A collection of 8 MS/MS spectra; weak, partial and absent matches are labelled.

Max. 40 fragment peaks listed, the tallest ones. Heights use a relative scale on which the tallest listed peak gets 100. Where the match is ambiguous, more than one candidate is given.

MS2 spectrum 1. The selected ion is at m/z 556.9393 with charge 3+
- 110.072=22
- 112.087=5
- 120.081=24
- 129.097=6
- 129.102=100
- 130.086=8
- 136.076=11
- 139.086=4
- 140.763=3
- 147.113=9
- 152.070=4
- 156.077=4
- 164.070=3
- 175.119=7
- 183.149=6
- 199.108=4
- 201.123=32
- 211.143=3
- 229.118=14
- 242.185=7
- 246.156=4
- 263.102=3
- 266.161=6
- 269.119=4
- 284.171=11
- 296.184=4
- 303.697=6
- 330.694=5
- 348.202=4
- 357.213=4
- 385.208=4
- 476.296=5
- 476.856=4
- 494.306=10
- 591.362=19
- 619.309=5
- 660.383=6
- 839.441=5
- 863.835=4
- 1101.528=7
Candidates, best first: no confident match

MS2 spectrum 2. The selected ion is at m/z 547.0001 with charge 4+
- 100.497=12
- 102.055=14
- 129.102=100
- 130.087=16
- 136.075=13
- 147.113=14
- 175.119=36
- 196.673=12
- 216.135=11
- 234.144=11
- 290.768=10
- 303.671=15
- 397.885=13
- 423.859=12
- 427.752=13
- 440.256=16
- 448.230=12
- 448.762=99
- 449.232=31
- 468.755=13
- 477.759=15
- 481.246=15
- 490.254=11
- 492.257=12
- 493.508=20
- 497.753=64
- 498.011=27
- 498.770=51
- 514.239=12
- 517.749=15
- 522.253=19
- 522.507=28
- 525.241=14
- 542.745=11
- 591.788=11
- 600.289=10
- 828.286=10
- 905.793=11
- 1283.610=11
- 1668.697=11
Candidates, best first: not identified

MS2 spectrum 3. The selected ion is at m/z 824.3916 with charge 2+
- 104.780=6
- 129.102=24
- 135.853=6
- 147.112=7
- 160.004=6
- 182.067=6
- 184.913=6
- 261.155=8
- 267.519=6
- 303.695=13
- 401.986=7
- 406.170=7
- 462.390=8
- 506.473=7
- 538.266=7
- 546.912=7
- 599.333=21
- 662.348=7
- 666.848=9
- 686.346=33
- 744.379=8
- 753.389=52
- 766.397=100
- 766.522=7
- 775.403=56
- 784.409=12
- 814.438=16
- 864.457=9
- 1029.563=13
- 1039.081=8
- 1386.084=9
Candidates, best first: no reliable match

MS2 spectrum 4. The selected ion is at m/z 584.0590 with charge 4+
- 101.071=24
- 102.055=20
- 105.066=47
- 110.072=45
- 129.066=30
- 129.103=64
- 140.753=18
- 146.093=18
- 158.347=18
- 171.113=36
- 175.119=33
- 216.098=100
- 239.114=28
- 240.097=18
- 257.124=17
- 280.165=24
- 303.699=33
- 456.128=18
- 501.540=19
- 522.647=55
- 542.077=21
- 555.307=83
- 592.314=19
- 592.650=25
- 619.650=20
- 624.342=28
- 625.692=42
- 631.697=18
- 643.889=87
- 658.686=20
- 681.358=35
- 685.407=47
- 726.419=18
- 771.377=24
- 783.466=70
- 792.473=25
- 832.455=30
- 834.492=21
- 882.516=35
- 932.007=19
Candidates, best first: no peptide assigned

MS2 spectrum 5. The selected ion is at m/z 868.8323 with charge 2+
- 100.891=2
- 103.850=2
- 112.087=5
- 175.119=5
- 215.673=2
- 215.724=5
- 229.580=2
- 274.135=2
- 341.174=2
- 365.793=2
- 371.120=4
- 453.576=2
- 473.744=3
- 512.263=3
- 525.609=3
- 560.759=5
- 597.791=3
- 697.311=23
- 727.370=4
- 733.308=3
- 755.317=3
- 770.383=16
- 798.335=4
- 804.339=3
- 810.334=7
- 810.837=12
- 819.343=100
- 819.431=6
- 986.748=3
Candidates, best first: no reliable match

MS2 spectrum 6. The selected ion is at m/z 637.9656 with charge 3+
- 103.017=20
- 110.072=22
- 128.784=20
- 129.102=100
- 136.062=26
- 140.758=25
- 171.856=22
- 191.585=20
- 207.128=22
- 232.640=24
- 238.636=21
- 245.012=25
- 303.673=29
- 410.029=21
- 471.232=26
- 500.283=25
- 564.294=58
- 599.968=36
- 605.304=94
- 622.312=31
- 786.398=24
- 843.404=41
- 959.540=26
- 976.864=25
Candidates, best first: no confident match

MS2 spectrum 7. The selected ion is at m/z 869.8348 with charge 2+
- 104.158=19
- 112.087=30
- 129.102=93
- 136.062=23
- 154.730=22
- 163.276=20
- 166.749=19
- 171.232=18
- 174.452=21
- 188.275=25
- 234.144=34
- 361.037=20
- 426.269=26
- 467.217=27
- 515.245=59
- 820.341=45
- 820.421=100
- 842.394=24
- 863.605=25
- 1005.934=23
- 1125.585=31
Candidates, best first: none found

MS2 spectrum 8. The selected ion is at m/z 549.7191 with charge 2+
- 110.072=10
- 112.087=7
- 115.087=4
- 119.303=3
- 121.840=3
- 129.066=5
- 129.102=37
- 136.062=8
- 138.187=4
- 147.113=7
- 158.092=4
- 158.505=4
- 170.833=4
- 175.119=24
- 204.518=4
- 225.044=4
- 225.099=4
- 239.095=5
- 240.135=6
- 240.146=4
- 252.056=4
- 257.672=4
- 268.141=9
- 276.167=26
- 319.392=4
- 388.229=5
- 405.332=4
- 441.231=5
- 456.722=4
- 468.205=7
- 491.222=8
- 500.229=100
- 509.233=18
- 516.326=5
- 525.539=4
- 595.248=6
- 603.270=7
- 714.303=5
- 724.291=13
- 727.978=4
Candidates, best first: no confident match

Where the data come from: Source species: Homo sapiens. The study examines the signalling pathways downstream of the mammalian 3' end processing factor CFIm. Human cell lines with siRNA knockdown or stable overexpression of CFIm25 (NUDT21) or CFIm68 (CPSF6) were profiled by multi-omics, including TMT-labelled proteome and phosphoproteome analysis. These runs are phosphopeptide-enriched TMT pools that each combine several conditions. What were the spectra measured on? Q Exactive HF.